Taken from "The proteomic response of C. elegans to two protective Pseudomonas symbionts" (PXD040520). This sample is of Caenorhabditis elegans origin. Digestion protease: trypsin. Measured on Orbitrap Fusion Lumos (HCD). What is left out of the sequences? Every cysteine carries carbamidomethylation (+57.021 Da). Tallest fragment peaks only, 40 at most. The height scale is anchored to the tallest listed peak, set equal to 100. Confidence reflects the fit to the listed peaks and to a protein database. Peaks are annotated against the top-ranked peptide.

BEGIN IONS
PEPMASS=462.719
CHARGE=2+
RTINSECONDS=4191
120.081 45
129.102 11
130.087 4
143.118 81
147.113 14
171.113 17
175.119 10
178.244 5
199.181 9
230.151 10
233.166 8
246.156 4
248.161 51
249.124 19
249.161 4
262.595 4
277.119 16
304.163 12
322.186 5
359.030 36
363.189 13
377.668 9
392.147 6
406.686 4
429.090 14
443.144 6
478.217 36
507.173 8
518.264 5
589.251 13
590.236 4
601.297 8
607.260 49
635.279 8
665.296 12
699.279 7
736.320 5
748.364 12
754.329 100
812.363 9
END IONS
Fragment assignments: y1 (147.113), y2 (248.161), y3 (363.189), y4 (478.217), y5 (607.260), y6 (754.329), y6 2+ (377.668), b2 (171.113), y1-H2O (129.102), y1-NH3 (130.087), y2-H2O (230.151), y5-H2O (589.251), y5-NH3 (590.236), y6-H2O (736.320), a2 (143.118), int(FE-CO) (249.124), int(FE) (277.119), int(FED) (392.147), int(FEDD) (507.173), immonium F (120.081)
Peptide call: GLFEDDTK
Probability: 0.99
Monoisotopic mass: 923.4236 Da | Intensity explained: 74% | Cleavages seen: 6 of 7 | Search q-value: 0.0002 | From protein: Probable ATP-citrate synthase (acly-1, P53585) | Organism: Caenorhabditis elegans | Residues whose order the peaks leave open: G1-L2